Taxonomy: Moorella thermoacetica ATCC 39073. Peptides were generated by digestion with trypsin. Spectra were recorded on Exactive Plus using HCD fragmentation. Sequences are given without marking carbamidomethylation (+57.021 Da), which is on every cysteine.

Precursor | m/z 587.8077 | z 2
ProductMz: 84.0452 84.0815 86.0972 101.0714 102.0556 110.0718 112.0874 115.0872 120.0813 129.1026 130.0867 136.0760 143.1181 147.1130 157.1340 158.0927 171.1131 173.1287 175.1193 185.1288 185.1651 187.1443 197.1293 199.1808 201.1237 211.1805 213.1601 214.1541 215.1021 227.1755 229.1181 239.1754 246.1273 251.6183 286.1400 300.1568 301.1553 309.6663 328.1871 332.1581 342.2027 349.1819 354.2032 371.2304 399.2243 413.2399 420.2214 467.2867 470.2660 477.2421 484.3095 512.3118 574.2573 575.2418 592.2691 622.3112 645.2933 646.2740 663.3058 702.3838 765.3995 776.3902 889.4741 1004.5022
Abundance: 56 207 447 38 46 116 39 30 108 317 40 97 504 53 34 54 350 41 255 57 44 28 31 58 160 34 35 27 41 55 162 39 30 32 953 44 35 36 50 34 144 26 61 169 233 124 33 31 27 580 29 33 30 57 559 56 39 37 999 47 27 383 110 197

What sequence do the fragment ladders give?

Precursor at m/z 587.8077 and 2+, hence neutral mass 1173.601 Da.

The y series is read from the C-terminus and starts from water plus a proton (19.018):
y1 175.1193: +156.1015 = R
y3 349.1819: +174.0626 = maybe S + S
y4 420.2214: +71.0395 = A
y5 477.2421: +57.0207 = G
y6 592.2691: +115.0270 = D
y7 663.3058: +71.0367 = A
y8 776.3902: +113.0844 = L/I
y9 889.4741: +113.0839 = L/I
y10 1004.5022: +115.0281 = D
Last y -> MH+ (whole peptide): 170.11 = maybe A + V, or G + L/I; order not shown

b series read N-terminus first; origin at a proton (1.007):
b2 171.1131: +170.1058 = maybe A + V, or G + L/I; order not shown
b3 286.1400: +115.0269 = D
b4 399.2243: +113.0843 = L/I
b5 512.3118: +113.0875 = L/I

Putting the steps together: <gap 170.1058>DLLADGA<gap 174.0626>R. This is not a full sequence. Leu and Ile weigh the same, so both are written L.

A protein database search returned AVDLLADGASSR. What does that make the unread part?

170.1058 = AV (calculated 170.106)
174.0626 = SS (calculated 174.064)
Calculated mass 1173.599 Da; observed 1173.601 Da.

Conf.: firm, 99%
Annotation: 86.0972 = imm L/I | 112.0874 = imm R-NH3 | 143.1181 = a2 | 157.1340 = int. LA-CO | 158.0927 = y1-NH3 | 171.1131 = b2 | 175.1193 = y1 | 185.1288 = int. LA | 199.1808 = int. LL-CO | 201.1237 = int. DL-CO | 215.1021 = int. VD | 227.1755 = int. LL | 229.1181 = int. DL | 286.1400 = b3 | 300.1568 = int. LAD | 328.1871 = int. VDL | 332.1581 = y7²⁺ | 342.2027 = int. DLL | 349.1819 = y3 | 371.2304 = a4 | 399.2243 = b4 | 413.2399 = int. DLLA | 420.2214 = y4 | 477.2421 = y5 | 512.3118 = b5 | 574.2573 = y6-H2O | 575.2418 = y6-NH3 | 592.2691 = y6 | 645.2933 = y7-H2O | 646.2740 = y7-NH3 | 663.3058 = y7 | 776.3902 = y8 | 889.4741 = y9 | 1004.5022 = y10